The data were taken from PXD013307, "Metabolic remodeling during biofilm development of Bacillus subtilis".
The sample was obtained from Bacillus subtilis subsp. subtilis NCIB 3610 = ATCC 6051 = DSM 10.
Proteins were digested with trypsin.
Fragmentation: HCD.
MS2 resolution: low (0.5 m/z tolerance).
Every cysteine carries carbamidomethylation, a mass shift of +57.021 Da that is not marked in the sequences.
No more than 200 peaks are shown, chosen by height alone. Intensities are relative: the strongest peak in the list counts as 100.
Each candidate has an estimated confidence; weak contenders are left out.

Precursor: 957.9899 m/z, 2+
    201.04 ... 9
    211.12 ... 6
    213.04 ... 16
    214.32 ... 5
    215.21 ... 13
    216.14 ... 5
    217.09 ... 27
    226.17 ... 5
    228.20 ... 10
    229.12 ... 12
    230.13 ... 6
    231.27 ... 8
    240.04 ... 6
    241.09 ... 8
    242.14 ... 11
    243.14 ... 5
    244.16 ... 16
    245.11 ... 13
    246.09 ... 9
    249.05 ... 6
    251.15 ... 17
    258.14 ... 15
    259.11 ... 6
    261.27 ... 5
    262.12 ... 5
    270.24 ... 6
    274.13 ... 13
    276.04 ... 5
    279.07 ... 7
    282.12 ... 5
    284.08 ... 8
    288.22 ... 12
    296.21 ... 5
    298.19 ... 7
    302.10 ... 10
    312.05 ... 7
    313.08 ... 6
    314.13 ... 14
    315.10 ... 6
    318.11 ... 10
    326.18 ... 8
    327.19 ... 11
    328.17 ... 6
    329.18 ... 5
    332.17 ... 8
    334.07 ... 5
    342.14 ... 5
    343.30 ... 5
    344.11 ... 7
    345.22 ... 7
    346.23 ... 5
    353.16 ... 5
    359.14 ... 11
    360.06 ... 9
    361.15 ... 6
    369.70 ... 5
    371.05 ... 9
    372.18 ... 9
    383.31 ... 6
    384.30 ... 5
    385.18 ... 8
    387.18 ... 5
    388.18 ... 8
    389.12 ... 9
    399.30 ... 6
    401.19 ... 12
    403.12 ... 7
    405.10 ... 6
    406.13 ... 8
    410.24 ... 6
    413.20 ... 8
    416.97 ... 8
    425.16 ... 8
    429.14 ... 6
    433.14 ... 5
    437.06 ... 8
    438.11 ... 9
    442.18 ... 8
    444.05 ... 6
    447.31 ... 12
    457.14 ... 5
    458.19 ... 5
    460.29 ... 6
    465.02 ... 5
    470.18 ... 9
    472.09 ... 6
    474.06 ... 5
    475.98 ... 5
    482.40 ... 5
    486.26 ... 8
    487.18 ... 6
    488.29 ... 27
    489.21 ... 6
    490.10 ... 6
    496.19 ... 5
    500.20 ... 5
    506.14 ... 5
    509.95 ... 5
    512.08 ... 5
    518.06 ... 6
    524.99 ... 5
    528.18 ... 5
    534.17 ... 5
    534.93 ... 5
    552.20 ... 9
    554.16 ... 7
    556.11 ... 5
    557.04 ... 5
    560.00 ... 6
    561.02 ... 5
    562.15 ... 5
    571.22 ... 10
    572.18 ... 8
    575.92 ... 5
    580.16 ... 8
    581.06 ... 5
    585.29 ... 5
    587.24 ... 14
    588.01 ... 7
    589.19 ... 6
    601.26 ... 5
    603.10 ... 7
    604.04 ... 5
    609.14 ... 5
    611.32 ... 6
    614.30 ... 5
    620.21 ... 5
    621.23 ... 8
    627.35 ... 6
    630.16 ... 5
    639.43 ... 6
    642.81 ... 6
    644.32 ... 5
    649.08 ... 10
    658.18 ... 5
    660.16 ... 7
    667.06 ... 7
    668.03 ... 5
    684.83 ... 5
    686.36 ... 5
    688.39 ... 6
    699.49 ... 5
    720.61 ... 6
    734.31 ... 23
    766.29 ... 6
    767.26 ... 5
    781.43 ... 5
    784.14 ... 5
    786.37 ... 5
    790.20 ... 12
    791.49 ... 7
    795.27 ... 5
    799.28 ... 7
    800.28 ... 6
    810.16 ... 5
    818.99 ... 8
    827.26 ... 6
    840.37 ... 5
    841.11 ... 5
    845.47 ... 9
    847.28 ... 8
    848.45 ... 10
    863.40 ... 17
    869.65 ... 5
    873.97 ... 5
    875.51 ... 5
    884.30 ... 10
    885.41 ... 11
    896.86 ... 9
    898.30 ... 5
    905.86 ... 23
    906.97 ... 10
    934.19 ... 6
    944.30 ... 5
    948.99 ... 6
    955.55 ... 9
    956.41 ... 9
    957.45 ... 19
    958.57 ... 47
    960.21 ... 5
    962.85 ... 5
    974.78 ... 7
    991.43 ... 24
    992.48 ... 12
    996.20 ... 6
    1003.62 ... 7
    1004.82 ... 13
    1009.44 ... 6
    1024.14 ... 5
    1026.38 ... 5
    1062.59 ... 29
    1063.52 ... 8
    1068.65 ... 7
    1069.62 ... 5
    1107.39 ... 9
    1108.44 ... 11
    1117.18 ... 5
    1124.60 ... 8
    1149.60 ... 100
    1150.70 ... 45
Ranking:
#1 DYGPFSVSAQEFVSILR: 0.99
Monoisotopic mass: 1913.9523 Da
Explained intensity: 24%
Backbone bonds with an ion: 12 of 16
Observed mass: 1913.965 Da
Residues the ladder does not order: D1-Y2, G3-P4, S6-V7, L16-R17
Interpreted peaks: 251.15 a2, 279.07 b2, 288.22 y2, 318.11 b3-H2O, 401.19 y3, 433.14 b4, 470.18 y4-H2O, 488.29 y4, 489.21 y4 13C, 552.20 a5, 580.16 b5, 587.24 y5, 649.08 b6-H2O, 734.31 y6, 766.29 b7, 818.99 y15++, 863.40 y7, 991.43 y8, 992.48 y8 13C, 1062.59 y9, 1063.52 y9 13C, 1149.60 y10, 1150.70 y10 13C